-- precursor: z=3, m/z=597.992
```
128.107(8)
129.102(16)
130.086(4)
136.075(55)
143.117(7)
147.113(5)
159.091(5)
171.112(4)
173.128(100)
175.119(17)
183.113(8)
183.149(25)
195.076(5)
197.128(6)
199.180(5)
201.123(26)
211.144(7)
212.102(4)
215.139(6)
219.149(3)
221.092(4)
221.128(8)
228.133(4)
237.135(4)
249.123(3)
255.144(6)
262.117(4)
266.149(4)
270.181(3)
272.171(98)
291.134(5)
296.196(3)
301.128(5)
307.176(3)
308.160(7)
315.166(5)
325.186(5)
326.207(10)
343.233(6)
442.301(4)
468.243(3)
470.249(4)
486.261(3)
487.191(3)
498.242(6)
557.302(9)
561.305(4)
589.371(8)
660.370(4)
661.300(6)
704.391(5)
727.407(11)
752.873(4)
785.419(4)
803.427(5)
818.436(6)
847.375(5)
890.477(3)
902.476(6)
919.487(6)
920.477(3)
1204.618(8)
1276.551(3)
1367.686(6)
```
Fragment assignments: y2 272.171, imm(Y) 136.075, y1 175.119, y7 727.407, y5 557.302, a3 343.233, y2-NH3 255.144, a2 215.139, b7 803.427, b7-H2O 785.419, y8 890.477, b4 486.261, b4-H2O 468.243
Peptide: EIKDVFAVYGIAVDPR 90%
Mods: none
Elemental formula: C83H130N20O24
Monoisotopic mass: 1790.9567 Da
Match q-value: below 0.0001
Source protein: DNA-directed RNA polymerase I subunit RPA1 (POLR1A, O95602)
Protein's organism: Homo sapiens

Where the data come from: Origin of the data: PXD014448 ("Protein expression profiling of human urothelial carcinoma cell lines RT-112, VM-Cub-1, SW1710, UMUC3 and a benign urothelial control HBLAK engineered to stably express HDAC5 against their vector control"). The sample is from Homo sapiens. Recorded for this sample: strain: VM-CUB-1; material: cultured cells; genotype: HDAC5 overexpression (lentiviral); health: urothelial carcinoma; medium: DMEM GlutaMAX with 10% fetal calf serum. Cleaved with trypsin. Precursors were fragmented using HCD; instrument: Q Exactive.